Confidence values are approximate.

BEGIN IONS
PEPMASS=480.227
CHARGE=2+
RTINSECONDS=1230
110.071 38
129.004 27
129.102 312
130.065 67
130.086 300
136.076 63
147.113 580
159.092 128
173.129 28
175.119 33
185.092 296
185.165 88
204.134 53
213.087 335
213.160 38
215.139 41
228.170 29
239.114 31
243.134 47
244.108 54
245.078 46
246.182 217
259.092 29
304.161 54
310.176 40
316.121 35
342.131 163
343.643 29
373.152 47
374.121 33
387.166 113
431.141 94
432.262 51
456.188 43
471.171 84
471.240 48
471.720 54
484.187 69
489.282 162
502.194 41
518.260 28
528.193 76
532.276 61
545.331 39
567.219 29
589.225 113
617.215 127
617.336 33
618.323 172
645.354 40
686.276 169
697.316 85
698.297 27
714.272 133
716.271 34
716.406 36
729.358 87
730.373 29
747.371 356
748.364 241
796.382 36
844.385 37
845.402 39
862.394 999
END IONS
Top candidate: PDEEGWVK (confidence 0.99)
PTMs: none | Molecular formula: C43H62N10O15 | Matched intensity: 71% | Backbone bonds with an ion: 7 of 7 | Neutral mass: 958.439 Da | Peptide ends: one end was not made by the enzyme
Fragment assignments: 129.102 (y1-H2O+), 130.086 (y1-NH3+), 147.113 (y1+), 159.092 (Imm-W), 185.092 (a2+), 213.087 (b2+), 228.170 (y2-H2O+), 244.108 (int GW), 245.078 (int DE), 246.182 (y2+), 259.092 (int EE), 342.131 (b3+), 373.152 (int EGW), 374.121 (int DEE), 431.141 (int DEEG), 432.262 (y3+), 471.171 (b4+), 489.282 (y4+), 502.194 (int EEGW), 528.193 (b5+), 618.323 (y5+), 686.276 (a6+), 714.272 (b6+), 729.358 (y6-H2O+), 747.371 (y6+), 844.385 (y7-H2O+), 862.394 (y7+)

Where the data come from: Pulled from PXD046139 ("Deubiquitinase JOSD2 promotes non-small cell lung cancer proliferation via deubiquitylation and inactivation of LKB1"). The biological material was derived from Homo sapiens. Recorded for this sample: material: cell lysate affinity pull-down. The proteins were cleaved with trypsin. Mass spectrometer: Q Exactive Plus. Fragmentation method: HCD.